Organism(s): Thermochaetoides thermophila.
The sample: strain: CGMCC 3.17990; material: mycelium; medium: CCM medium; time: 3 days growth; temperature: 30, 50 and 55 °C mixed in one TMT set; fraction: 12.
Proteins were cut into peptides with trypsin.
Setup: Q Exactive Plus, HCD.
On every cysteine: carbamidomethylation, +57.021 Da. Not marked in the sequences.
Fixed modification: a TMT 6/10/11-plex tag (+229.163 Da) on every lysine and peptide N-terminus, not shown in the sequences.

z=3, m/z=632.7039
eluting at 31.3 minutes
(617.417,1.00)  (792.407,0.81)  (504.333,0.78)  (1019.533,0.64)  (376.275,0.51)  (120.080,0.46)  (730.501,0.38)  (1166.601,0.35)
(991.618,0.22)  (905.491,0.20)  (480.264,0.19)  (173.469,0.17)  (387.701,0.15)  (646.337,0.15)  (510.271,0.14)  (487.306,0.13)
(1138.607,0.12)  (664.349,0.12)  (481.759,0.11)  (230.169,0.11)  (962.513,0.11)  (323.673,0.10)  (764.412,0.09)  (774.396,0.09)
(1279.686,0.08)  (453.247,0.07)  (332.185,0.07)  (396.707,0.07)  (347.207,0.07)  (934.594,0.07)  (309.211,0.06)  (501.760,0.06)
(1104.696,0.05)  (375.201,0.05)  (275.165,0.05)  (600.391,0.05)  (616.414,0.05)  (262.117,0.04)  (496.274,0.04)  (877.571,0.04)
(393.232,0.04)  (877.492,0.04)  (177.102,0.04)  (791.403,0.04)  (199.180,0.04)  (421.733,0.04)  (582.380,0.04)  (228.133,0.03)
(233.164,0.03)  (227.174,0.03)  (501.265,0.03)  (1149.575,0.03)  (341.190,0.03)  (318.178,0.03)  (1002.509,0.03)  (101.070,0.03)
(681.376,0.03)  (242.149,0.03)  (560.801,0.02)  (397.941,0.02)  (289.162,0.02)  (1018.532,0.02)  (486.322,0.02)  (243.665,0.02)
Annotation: immonium Q at 101.07 | immonium F at 120.08 | int(IL-CO) at 199.18 | int(IL) at 227.17 | int(IGG) at 228.13 | whole tag at 230.17 | int(QI) at 242.15 | int(GGF) at 262.12 | y3++ at 309.21 | int(GFI) at 318.18 | int(IGGF) at 375.20 | y1+ at 376.28 | b1+ at 393.23 | b2+ at 480.26 | y2-H2O+ at 486.32 | y2-NH3+ at 487.31 | y2+ at 504.33 | y3-NH3+ at 600.39 | y3+ at 617.42 | b4-H2O+ at 646.34 | b4+ at 664.35 | y4+ at 730.50 | a5+ at 764.41 | b5-H2O+ at 774.40 | b5+ at 792.41 | a6+ at 877.49 | y5+ at 877.57 | b6+ at 905.49 | y6+ at 934.59 | b7+ at 962.51 | y7+ at 991.62 | b8-NH3+ at 1002.51 | b8+ at 1019.53 | y8+ at 1104.70 | a9+ at 1138.61 | b9-NH3+ at 1149.58 | b9+ at 1166.60 | b10+ at 1279.69
Assignment: YSPSQIGGFILQK (near certain)
Bond coverage: 11 of 12; From protein: Iron-sulfur cluster biogenesis chaperone, mitochondrial (CTHT_0033740, G0S5V3); Residues: 149-161; Protein's organism: Chaetomium thermophilum